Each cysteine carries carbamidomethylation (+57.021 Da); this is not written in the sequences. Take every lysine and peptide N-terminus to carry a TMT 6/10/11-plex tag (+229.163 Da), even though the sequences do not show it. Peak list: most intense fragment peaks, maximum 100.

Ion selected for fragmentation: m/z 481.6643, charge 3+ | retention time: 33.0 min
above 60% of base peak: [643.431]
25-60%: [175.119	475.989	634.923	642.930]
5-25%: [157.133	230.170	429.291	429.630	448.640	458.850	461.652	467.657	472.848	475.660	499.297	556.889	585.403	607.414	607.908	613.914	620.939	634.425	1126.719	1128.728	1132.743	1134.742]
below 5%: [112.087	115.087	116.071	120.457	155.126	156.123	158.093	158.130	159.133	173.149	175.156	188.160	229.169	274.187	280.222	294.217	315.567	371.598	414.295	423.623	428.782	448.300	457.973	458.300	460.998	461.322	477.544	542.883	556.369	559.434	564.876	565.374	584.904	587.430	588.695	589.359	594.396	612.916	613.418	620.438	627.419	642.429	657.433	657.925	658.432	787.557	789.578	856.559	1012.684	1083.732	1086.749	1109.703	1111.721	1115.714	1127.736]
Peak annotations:
y(1)	175.119
y(2)	274.187
y(5)	499.297
y(6)	856.559
y(6)++	428.782
b(1)	587.430
b(1)++	294.217
b(2)++	472.848
b(4)++	556.889
b(5)++	585.403
y(1)-NH3	158.093
a(1)	559.434
parent-H2O+++	475.660
parent-NH3+++	475.989
Imm-R-NH3	112.087
cleaved tag	230.170
Rank 1: KKPAGVR
Probability correct: 90%
Modified residues: only the fixed ones | Formula: C57[13C]12H122N15[15N]3O14 | Mass error: +0.6 ppm | Explained intensity: 29% | Backbone bonds with an ion: 5 of 6 | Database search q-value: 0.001 | From protein: Histone H1.2 (H1-2, P15864) | Location: 26-32 | Organism: Mus musculus | Neutral mass: 1441.971 Da | Specificity: one end was not made by the enzyme | Order not shown by the fragments: P3-A4

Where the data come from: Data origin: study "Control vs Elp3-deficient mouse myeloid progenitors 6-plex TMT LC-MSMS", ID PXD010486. The sample was sourced from Mus musculus. Sample conditions: material: bone marrow myeloid progenitor cells (Lineage- Sca1- Kit+); genotypes mixed: control (Elp3 floxed) and Elp3-deficient (Elp3 floxed vav-iCre), 3 each. Protein cleavage by trypsin. Spectrometer: Q Exactive.